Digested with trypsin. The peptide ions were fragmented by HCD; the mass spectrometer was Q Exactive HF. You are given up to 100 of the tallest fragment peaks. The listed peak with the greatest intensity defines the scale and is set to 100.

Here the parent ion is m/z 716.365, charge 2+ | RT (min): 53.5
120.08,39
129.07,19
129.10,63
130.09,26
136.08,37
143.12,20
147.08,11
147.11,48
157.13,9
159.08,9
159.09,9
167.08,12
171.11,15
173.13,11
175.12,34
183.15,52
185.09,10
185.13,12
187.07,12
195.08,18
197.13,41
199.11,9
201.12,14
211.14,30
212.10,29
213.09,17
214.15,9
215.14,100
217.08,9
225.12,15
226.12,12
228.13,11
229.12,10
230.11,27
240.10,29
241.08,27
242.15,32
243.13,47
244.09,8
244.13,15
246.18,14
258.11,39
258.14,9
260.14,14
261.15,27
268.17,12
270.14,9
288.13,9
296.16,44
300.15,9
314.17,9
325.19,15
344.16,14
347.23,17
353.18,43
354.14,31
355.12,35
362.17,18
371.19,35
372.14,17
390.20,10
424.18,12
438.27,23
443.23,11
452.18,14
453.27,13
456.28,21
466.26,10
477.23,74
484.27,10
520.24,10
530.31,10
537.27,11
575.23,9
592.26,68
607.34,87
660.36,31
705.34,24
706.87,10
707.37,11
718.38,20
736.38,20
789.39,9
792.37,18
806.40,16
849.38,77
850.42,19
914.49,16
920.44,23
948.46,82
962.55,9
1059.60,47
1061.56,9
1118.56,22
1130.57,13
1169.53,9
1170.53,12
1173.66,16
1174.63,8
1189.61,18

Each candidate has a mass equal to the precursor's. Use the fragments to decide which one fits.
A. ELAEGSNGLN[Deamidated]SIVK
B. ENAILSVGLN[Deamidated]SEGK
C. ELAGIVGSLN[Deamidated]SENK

C
Matched ions (b and y): 6 for A, 4 for B and 14 for C.

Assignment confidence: 99%
Identified fragments:
  129.10 y1-H2O
  130.09 y1-NH3
  147.11 y1
  215.14 a2
  225.12 b2-H2O
  242.15 int LAG
  243.13 b2
  244.13 y2-NH3
  258.14 int GSL
  261.15 y2
  296.16 b3-H2O
  314.17 b3
  353.18 b4-H2O
  371.19 b4
  390.20 y3
  456.28 a5
  466.26 b5-H2O
  477.23 y4
  484.27 b5
  575.23 y5-NH3
  592.26 y5
  705.34 y6
  707.37 precursor-H2O 2+
  792.37 y7
  948.46 y9
  1118.56 y11
  1189.61 y12